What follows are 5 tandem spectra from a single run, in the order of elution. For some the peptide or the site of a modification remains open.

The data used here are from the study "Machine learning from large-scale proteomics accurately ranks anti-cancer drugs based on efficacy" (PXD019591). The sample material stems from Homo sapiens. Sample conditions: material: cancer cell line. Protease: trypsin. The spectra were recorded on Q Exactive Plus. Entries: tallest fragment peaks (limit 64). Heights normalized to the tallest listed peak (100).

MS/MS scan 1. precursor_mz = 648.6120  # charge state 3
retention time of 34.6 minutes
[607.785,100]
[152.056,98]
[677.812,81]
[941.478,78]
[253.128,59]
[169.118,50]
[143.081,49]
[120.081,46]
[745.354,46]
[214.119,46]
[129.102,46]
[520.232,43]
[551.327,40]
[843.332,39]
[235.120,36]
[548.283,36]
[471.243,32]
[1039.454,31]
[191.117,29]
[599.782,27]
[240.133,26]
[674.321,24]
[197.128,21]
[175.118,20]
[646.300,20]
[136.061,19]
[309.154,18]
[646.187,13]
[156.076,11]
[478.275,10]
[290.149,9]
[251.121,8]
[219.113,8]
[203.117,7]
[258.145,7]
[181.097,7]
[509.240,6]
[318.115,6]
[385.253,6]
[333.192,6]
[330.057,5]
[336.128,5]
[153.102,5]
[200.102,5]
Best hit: AAAFMGT(ph)PQNQTHQQPH (prob. 98%)
Modified residues: phosphorylation on T7; Molecular formula: C79H119N26O28PS; Calculated mass: 1942.8145 Da; From protein: Treslin (TICRR, Q7Z2Z1); Protein's organism: Homo sapiens; Neutral mass: 1942.814 Da
Interpreted peaks:
  156.076 y1
  253.128 y2
  509.240 y4
  646.300 y5
  607.785 y10²⁺
  143.081 b2
  214.119 b3
  235.120 y2-H2O
  677.812 y12-H3PO4²⁺
  290.149 int(AAF)
  120.081 Imm-F

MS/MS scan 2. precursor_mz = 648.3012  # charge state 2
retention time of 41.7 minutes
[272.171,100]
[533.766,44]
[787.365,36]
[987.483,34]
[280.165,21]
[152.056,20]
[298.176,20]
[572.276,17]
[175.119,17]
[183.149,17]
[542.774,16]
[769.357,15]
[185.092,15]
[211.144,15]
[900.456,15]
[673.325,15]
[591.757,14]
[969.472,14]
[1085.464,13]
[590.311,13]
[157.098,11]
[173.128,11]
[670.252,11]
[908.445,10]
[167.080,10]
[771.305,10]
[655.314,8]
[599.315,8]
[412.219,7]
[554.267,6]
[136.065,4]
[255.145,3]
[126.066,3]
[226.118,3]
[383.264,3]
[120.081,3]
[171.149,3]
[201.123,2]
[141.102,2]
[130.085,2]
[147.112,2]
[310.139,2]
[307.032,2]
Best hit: LPSLNTGSSS(ph)PR (prob. 85%) or LPSLNTGS(ph)SSPR (prob. 5%) or LPSLNTGSS(ph)SPR (prob. 5%)
The doubt is over which residue is modified.
Modified residues: phosphorylation on S10; Molecular formula: C50H87N16O22P; Calculated mass: 1294.5918 Da; From protein: TRAF-type zinc finger domain-containing protein 1 (TRAFD1, O14545); Protein's organism: Homo sapiens; Neutral mass: 1294.588 Da
Interpreted peaks (top candidate):
  175.119 y1
  272.171 y2
  670.252 y6
  771.305 y7
  1085.464 y10
  591.757 y11²⁺
  211.144 b2
  298.176 b3
  255.145 y2-NH3
  572.276 y6-H3PO4
  673.325 y7-H3PO4
  787.365 y8-H3PO4
  900.456 y9-H3PO4
  987.483 y10-H3PO4
  542.774 y11-H3PO4²⁺
  280.165 b3-H2O
  183.149 a2
  599.315 prec-H3PO4²⁺
  157.098 int(PS-CO)
  167.080 int(PS-H2O)
  173.128 int(SL-CO)
  185.092 int(PS)
  201.123 int(SL)
  412.219 int(PSLN)

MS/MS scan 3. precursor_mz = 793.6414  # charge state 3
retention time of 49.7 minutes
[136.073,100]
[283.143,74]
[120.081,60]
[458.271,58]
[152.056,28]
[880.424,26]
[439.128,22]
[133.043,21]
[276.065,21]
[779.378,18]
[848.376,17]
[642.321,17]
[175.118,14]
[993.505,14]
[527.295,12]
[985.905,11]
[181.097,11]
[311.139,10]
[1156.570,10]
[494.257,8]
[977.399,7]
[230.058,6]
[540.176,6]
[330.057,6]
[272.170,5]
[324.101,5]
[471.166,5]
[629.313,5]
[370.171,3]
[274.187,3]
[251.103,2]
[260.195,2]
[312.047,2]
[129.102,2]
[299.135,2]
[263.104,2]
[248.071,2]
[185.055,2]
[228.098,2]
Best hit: FYC(cam)DYC(cam)DTYLTHDS(ph)PSVR (prob. 55%)
Neutral mass: 2377.902 Da
Interpreted peaks:
  175.118 y1
  274.187 y2
  458.271 y4
  311.139 b2
  471.166 b3
  527.295 y5-H3PO4
  642.321 y6-H3PO4
  779.378 y7-H3PO4
  880.424 y8-H3PO4
  993.505 y9-H3PO4
  1156.570 y10-H3PO4
  629.313 y11-H3PO4²⁺
  848.376 y14-H3PO4²⁺
  985.905 y16-H3PO4²⁺
  283.143 a2
  248.071 int(C(cam)D-CO)
  276.065 int(C(cam)D)
  324.101 int(YC(cam))
  439.128 int(YC(cam)D)
  540.176 int(YC(cam)DT)
  120.081 Imm-F
  133.043 Imm-C(cam)
  136.073 Imm-Y

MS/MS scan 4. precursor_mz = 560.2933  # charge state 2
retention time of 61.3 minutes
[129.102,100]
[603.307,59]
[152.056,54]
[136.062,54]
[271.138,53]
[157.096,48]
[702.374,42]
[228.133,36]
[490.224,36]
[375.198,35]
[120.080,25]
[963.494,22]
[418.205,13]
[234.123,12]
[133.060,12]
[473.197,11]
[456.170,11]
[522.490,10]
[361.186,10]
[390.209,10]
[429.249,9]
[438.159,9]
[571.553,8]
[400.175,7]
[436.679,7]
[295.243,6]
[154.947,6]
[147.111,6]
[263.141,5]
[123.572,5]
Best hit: (carb)-INFVIDNNK (prob. 90%)
Modified residues: carbamylation on the N-terminus; Molecular formula: C49H78N14O16; Calculated mass: 1118.5720 Da; From protein: Cold shock domain-containing protein E1 (CSDE1, O75534); Protein's organism: Homo sapiens; Neutral mass: 1118.572 Da
Interpreted peaks:
  147.111 y1
  375.198 y3
  490.224 y4
  603.307 y5
  702.374 y6
  963.494 y8
  157.096 b1
  271.138 b2
  418.205 b3
  473.197 y4-NH3
  129.102 a1
  390.209 a3
  361.186 int(NFV)
  120.080 Imm-F

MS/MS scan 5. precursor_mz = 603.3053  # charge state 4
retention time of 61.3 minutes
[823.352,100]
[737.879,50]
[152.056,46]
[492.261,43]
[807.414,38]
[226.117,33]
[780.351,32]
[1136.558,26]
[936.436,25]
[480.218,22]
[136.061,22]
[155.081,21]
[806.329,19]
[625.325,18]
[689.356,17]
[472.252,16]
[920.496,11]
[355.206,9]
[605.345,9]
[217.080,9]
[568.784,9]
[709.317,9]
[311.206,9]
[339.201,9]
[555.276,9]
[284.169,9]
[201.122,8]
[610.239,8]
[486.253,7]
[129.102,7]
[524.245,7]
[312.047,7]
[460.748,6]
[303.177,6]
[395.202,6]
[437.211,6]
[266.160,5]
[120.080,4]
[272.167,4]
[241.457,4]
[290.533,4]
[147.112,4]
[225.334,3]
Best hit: (carb)-AVEHLDDLPGALSELSDLHAHK (prob. 80%)
Neutral mass: 2409.192 Da
Interpreted peaks:
  147.112 y1
  284.169 y2
  355.206 y3
  492.261 y4
  605.345 y5
  303.177 y5²⁺
  807.414 y7
  920.496 y8
  460.748 y8²⁺
  1136.558 y10
  568.784 y10²⁺
  625.325 y11²⁺
  689.356 y13²⁺
  737.879 y14²⁺
  480.218 b4
  823.352 b7
  936.436 b8
  129.102 y1-H2O
  266.160 y2-H2O
  395.202 y7-H2O²⁺
  155.081 int(PG)
  201.122 int(LS)
  217.080 int(SE)
  226.117 int(PGA)
  339.201 int(LPGA)
  437.211 int(DLHA)
  555.276 int(PGALSE)